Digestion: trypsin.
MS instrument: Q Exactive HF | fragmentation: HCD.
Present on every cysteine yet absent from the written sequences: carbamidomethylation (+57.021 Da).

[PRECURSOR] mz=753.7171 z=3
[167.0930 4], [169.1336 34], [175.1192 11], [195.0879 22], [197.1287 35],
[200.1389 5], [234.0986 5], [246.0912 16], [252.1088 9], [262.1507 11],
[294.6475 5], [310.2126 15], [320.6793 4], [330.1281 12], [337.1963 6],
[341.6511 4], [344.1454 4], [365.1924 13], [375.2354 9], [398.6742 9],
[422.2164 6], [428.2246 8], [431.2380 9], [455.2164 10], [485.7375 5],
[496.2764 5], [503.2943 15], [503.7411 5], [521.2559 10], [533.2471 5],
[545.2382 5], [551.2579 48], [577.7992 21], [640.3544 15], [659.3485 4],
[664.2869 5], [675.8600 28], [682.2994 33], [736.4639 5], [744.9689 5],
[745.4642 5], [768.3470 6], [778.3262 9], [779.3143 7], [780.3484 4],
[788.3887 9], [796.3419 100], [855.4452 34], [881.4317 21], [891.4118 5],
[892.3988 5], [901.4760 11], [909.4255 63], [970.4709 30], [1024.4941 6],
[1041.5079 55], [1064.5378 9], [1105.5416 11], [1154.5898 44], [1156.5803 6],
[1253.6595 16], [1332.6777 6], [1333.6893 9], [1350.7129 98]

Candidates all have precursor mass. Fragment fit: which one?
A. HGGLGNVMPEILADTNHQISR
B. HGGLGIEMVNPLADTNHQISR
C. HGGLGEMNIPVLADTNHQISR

Candidate C.

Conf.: secure
Fragment matches: 175.1192 y1; 262.1507 y2; 375.2354 y3; 503.2943 y4; 640.3544 y5; 320.6793 y5++; 855.4452 y7; 428.2246 y7++; 970.4709 y8; 485.7375 y8++; 1041.5079 y9; 521.2559 y9++; 1154.5898 y10; 577.7992 y10++; 1253.6595 y11; 1350.7129 y12; 675.8600 y12++; 195.0879 b2; 252.1088 b3; 365.1924 b4; 422.2164 b5; 551.2579 b6; 682.2994 b7; 341.6511 b7++; 796.3419 b8; 398.6742 b8++; 909.4255 b9; 455.2164 b9++; 503.7411 b10++; 1105.5416 b11; 1333.6893 y12-NH3; 234.0986 b3-H2O; 533.2471 b6-H2O; 664.2869 b7-H2O; 778.3262 b8-H2O; 779.3143 b8-NH3; 891.4118 b9-H2O; 892.3988 b9-NH3; 167.0930 a2; 337.1963 a4; 768.3470 a8; 881.4317 a9; 169.1336 int. PV-CO; 197.1287 int. PV; 246.0912 int. MN; 310.2126 int. IPV; 496.2764 int. PVLAD